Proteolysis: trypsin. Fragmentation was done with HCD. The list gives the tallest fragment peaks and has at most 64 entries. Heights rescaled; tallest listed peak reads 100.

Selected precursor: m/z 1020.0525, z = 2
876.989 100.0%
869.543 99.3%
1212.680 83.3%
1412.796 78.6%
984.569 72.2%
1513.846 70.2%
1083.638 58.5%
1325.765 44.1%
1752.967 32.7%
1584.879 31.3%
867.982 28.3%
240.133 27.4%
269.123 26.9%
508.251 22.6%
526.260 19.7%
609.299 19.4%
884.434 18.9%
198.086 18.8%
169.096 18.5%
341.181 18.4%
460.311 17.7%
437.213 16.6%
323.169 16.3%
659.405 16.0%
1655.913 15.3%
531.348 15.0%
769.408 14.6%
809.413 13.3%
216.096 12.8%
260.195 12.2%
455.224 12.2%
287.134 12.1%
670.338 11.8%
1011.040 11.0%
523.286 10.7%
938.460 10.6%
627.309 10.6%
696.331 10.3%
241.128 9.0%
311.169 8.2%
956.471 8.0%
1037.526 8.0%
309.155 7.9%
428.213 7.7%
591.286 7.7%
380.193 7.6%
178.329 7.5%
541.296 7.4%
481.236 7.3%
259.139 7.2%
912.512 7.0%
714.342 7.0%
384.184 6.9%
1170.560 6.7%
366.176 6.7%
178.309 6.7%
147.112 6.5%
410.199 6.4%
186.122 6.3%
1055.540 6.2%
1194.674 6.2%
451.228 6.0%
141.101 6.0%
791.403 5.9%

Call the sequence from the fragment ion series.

Charge 2+ and m/z 1020.0525 put the neutral mass of the precursor at 2038.090 Da.

y series (read from the C-terminus; start 19.018, water plus a proton):
y1 147.112: +128.094 = K
y2 260.195: +113.083 = L/I
y4 460.311: +200.116 = possibly L/I + S, or T + V (order not shown)
y5 531.348: +71.037 = A
y6 659.405: +128.057 = Q
y8 869.543: +210.138 = possibly L/I + P (order not shown)
y9 984.569: +115.026 = D
y10 1083.638: +99.069 = V
y11 1212.680: +129.042 = E
y12 1325.765: +113.085 = L/I
y13 1412.796: +87.031 = S
y14 1513.846: +101.050 = T
y15 1584.879: +71.033 = A
y16 1655.913: +71.034 = A
y17 1752.967: +97.054 = P
Spacing between the final y ion and MH+: 286.13 = a gap, left open

Start at 1.007 (a proton) and follow the b series from the N-terminus:
b? 216.096: +215.089 = possibly N + T, or Q + S (order not shown)
b? 287.134: +71.038 = A
b? 384.184: +97.050 = P
b? 455.224: +71.040 = A
b? 526.260: +71.036 = A
b? 627.309: +101.049 = T
b? 714.342: +87.033 = S
b? 956.471: +242.129 = possibly E + L/I, or K + N (order not shown)
b? 1055.540: +99.069 = V
b? 1170.560: +115.020 = D

Combined: [215.089 Da]APAATSLEVD[210.138 Da]QA[200.116 Da]LK. These steps give only the mass of each gap. L is written for L/I.

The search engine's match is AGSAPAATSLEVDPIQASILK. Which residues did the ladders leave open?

- AGS: calculated 215.091, observed 215.089
- PI: calculated 210.137, observed 210.138
- SI: calculated 200.116, observed 200.116
Peptide mass: 2038.095 Da (calculated).

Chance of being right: 99%
Annotation:
* 147.112 = y1
* 260.195 = y2
* 460.311 = y4
* 531.348 = y5
* 659.405 = y6
* 869.543 = y8
* 984.569 = y9
* 1083.638 = y10
* 1212.680 = y11
* 1325.765 = y12
* 1412.796 = y13
* 1513.846 = y14
* 1584.879 = y15
* 1655.913 = y16
* 1752.967 = y17
* 876.989 = y17++
* 912.512 = y18++
* 216.096 = b3
* 287.134 = b4
* 384.184 = b5
* 455.224 = b6
* 526.260 = b7
* 627.309 = b8
* 714.342 = b9
* 956.471 = b11
* 1055.540 = b12
* 1170.560 = b13
* 1194.674 = y11-H2O
* 867.982 = y17-H2O++
* 198.086 = b3-H2O
* 269.123 = b4-H2O
* 366.176 = b5-H2O
* 437.213 = b6-H2O
* 508.251 = b7-H2O
* 609.299 = b8-H2O
* 696.331 = b9-H2O
* 809.413 = b10-H2O
* 938.460 = b11-H2O
* 1037.526 = b12-H2O
* 259.139 = a4
* 1011.040 = prec-H2O++
* 141.101 = int AP-CO
* 169.096 = int AP
* 240.133 = int APA
* 311.169 = int APAA
* 341.181 = int PAAT
* 428.213 = int PAATS
* 541.296 = int PAATSL